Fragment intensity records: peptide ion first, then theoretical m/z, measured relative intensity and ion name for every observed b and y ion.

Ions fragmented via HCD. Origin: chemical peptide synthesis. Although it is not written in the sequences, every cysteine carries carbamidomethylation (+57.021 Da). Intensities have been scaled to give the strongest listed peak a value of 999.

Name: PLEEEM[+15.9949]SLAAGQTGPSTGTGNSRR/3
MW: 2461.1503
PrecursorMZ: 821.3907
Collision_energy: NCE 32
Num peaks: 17
175.12 248 y1
211.14 861 b2
340.19 458 b3
469.23 284 b4
545.27 207 y11++
595.80 148 y12++
598.27 168 b5
688.34 386 y14++
723.86 409 y15++
759.37 591 y16++
815.92 370 y17++
859.43 815 y18++
932.95 503 y19++
997.47 383 y20++
1061.99 542 y21++
1126.51 999 y22++
1183.06 260 y23++

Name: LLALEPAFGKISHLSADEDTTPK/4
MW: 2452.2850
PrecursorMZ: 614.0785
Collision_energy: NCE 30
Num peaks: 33
147.11 57 y1
227.18 602 b2
244.17 286 y2
298.21 195 b3
345.21 37 y3
446.26 131 y4
538.76 16 y10++
540.34 15 b5
561.29 36 y5
582.63 15 y16+++
606.31 30 y17+++
607.29 26 y11++
638.66 999 y18+++
650.80 25 y12++
681.67 95 y19+++
690.33 47 y6
707.35 26 y13++
719.37 77 y20+++
737.38 29 b21+++
743.05 295 y21+++
771.39 25 y14++
780.74 52 y22+++
799.90 116 y15++
805.36 48 y7
873.44 120 y16++
876.39 67 y8
908.96 80 y17++
957.48 782 y18++
963.43 196 y9
1022.01 103 y19++
1076.51 63 y10
1078.55 25 y20++
1300.60 38 y12

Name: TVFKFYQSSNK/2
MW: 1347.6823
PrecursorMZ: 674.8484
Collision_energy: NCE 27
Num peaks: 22
147.11 80 y1
201.12 412 b2
261.16 82 y2
348.19 167 y3
348.19 167 b3
435.22 143 y4
476.29 41 b4
501.26 144 y8++
501.26 144 b8++
563.28 95 y5
574.79 999 y9++
623.36 126 b5
624.32 87 y10++
726.34 312 y6
786.42 51 b6
873.41 652 y7
914.48 50 b7
1001.51 287 y8
1001.51 287 b8
1088.54 18 b9
1148.57 408 y9
1202.58 39 b10

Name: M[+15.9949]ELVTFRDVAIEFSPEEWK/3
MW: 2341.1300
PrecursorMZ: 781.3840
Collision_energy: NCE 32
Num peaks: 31
147.11 227 y1
277.09 910 b2
333.19 714 y2
344.67 155 y5++
388.18 68 y6++
390.17 999 b3
462.23 206 y3
489.24 142 b4
504.74 255 b8++
554.28 141 b9++
589.80 204 b10++
590.29 77 b5
591.28 70 y4
618.30 27 y10++
688.33 872 y5
710.86 27 b12++
775.36 562 y6
876.93 126 y14++
922.43 647 y7
927.46 554 y15++
976.99 767 y16++
1008.48 108 b8
1033.53 551 y17++
1051.47 593 y8
1098.05 94 y18++
1107.55 69 b9
1164.56 189 y9
1178.59 425 b10
1235.59 163 y10
1291.67 120 b11
1420.71 92 b12

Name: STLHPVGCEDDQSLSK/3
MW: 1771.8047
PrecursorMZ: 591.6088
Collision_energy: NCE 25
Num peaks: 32
147.11 115 y1
189.09 293 b2
234.14 365 y2
339.18 52 y6++
347.23 96 y3
396.69 141 y7++
426.71 272 b8++
434.26 250 y4
439.23 290 b4
461.21 51 y8++
491.23 249 b9++
541.23 132 y9++
548.74 170 b10++
562.32 266 y5
569.74 78 y10++
606.25 76 b11++
635.35 342 b6
667.80 249 y12++
670.28 76 b12++
677.35 521 y6
692.37 329 b7
713.80 44 b13++
736.33 69 y13++
792.37 999 y7
792.87 668 y14++
843.39 55 y15++
852.40 378 b8
921.42 519 y8
981.45 102 b9
1081.45 29 y9
1138.47 71 y10
1334.59 148 y12

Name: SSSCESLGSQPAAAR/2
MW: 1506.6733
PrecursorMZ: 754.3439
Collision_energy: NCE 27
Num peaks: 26
175.07 12 b2
175.12 50 y1
246.16 111 y2
317.19 80 y3
388.23 22 y4
422.13 39 b4
485.28 639 y5
551.18 77 b5
613.34 162 y6
623.80 61 y12++
638.21 57 b6
667.31 46 y13++
700.37 213 y7
751.29 77 b7
757.40 999 y8
808.31 34 b8
870.48 277 y9
895.35 32 b9
957.51 431 y10
1023.40 73 b10
1086.55 177 y11
1191.49 13 b12
1246.58 35 y12
1262.53 19 b13
1333.57 25 b14
1333.62 25 y13

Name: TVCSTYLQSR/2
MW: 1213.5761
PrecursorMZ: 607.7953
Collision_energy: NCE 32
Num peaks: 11
175.12 395 y1
201.12 209 b2
262.15 76 y2
361.15 44 b3
390.21 114 y3
503.29 163 y4
507.74 37 y8++
666.36 237 y5
767.40 276 y6
854.44 478 y7
1014.47 999 y8